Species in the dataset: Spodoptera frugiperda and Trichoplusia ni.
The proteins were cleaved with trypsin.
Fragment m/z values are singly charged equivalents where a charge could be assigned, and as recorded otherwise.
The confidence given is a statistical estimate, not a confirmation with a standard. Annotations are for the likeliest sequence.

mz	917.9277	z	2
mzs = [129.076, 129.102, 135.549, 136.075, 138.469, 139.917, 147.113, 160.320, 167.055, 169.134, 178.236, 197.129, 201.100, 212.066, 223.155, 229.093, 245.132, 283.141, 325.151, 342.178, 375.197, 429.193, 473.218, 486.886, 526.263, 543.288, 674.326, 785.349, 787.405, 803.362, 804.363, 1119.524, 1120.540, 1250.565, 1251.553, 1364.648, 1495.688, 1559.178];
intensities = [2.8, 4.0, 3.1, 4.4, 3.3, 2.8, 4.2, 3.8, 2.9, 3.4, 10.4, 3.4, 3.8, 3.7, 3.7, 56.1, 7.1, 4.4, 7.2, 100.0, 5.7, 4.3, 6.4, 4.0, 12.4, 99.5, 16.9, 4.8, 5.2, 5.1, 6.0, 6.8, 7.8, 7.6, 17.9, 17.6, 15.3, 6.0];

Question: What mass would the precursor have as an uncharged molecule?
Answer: By the relation M = (m/z − 1.00728) × 2, M is 1833.841 Da.

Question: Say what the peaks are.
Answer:
147.113	y1
375.197	y3
543.288	y5
674.326	y6
803.362	y7
229.093	b2
342.178	b3
473.218	b4
129.102	y1-H2O
526.263	y5-NH3
785.349	y7-H2O
212.066	b2-NH3
325.151	b3-NH3
201.100	a2
245.132	internal-LM
283.141	internal-PAN

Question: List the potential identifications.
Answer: NNLMLMDTVEMPANNK - 99%

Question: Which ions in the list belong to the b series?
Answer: b2, b3 and b4.

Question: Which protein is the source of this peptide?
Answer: Methyltransferase-like 26 isoform X1 (LOC113496628, A0A7E5VU93, Trichoplusia ni), residues 205 to 220.

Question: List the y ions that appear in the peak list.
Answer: y1, y3, y5, y6 and y7.

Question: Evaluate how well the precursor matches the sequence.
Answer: Calculated m/z 917.9284 implies an error of -0.8 ppm.